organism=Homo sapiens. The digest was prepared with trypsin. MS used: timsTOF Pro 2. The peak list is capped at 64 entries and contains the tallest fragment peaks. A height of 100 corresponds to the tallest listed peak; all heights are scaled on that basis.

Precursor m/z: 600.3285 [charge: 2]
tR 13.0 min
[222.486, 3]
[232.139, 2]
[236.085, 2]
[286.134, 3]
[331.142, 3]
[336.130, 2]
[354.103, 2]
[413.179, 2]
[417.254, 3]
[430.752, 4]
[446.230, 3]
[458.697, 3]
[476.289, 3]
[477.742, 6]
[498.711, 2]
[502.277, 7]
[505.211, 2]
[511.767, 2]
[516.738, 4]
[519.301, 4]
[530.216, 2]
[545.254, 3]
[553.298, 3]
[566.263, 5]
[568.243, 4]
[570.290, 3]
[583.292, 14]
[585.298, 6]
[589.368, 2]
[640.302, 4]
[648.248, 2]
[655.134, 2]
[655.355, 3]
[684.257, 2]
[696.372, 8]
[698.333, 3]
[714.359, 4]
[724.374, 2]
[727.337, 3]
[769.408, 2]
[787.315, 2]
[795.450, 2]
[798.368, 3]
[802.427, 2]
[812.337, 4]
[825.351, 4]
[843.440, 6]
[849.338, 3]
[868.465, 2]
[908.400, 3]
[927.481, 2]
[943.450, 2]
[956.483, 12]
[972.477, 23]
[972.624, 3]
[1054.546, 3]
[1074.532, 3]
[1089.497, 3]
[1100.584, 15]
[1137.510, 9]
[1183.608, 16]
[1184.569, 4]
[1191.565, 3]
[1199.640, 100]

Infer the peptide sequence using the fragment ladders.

The precursor appears at m/z 600.3285 with charge 2+; its neutral mass is 1198.642 Da.

y series read C-terminus first; origin at water plus a proton (19.018):
y ion 446.230: +427.212 = residues left unassigned
y ion 583.292: +137.062 = H
y ion 696.372: +113.080 = L/I
y ion 843.440: +147.068 = F
y ion 972.477: +129.037 = E
y ion 1100.584: +128.107 = K
Mass difference, last y ion to MH+: 99.07 = V

From these steps alone: VKEFLH(427.212 Da). Read L as L or I.

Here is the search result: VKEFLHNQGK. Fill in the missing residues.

427.212 Da is NQGK, whose residues add up to 427.218.
The whole peptide comes to 1198.646 Da, against 1198.642 measured.

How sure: 99%
What each peak is: 446.230 = y4 | 583.292 = y5 | 696.372 = y6 | 843.440 = y7 | 972.477 = y8 | 1100.584 = y9 | 868.465 = b7 | 566.263 = y5-NH3 | 477.742 = y8-H2O^2 | 1199.640 = parent